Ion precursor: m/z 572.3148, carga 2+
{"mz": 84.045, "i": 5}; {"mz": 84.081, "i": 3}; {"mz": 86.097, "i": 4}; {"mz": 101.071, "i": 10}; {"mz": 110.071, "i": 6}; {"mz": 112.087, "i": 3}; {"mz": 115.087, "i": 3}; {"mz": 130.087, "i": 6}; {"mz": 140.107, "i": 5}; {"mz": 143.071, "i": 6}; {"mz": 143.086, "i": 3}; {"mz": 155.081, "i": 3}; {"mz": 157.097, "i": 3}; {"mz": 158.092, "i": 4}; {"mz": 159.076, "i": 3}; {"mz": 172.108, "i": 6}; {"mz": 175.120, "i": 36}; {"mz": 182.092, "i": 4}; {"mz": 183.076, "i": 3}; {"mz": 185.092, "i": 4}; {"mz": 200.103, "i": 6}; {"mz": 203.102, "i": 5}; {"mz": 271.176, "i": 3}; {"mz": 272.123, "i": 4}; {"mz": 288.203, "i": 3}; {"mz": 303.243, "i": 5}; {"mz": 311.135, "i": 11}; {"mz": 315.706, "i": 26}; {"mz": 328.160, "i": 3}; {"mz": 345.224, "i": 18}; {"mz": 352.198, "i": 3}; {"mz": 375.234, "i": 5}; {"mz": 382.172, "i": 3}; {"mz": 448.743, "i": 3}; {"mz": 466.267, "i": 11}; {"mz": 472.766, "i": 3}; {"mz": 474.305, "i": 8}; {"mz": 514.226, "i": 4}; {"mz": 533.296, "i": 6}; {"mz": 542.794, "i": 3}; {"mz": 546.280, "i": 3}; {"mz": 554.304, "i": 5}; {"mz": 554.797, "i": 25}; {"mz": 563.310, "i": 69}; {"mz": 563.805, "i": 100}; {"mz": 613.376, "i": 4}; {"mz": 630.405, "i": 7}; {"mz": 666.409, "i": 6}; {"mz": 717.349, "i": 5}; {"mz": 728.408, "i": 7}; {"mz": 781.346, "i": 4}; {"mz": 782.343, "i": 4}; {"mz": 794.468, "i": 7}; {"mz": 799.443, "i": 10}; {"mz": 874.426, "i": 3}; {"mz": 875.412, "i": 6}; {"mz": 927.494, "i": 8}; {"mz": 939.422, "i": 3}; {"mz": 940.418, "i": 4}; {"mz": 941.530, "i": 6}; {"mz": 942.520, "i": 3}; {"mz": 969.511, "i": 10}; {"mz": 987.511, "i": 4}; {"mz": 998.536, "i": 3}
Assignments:
y1 +R: 175.120
y2 +L: 288.203
y3 +S: 375.234
y4 +V: 474.305
y5 +R: 630.405
y5++: 315.706
y8++ +QAD: 472.766
b2 +QA: 200.103
b3 +Q: 328.160
b5 +AD: 514.226
b9: 969.511
y1-NH3: 158.092
y2-NH3: 271.176
y5-NH3: 613.376
y6-NH3: 728.408
y7-NH3: 799.443
y8-NH3: 927.494
y9-NH3: 998.536
b2-H2O: 182.092
b2-NH3: 183.076
b3-NH3: 311.135
b4-NH3: 382.172
a1: 101.071
a2: 172.108
parent-H2O++: 563.310
parent-NH3++: 563.805
Q-NH3 immonium: 84.045
L/I immonium: 86.097
R-NH3 immonium: 112.087
First choice: QAQADRVSLR
Reliability: almost certain
Not ruled out: none found
Mass error: -0.5 ppm
Cleavages seen: 7 of 9
Protein: HLA class I histocompatibility antigen, C alpha chain (HLA-C, P10321)
Residues: 94-103
Species: Homo sapiens
Neutral mass: 1142.615 Da
Residues the ladder does not order: Q1-A2, A4-D5

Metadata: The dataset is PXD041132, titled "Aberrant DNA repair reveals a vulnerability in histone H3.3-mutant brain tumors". The sample derives from Homo sapiens. Sample conditions: strain: U2OS; material: cells (histone gel bands from total extract). The proteins had been digested by trypsin. Tandem mass spectra were obtained on Q Exactive HF by means of HCD fragmentation.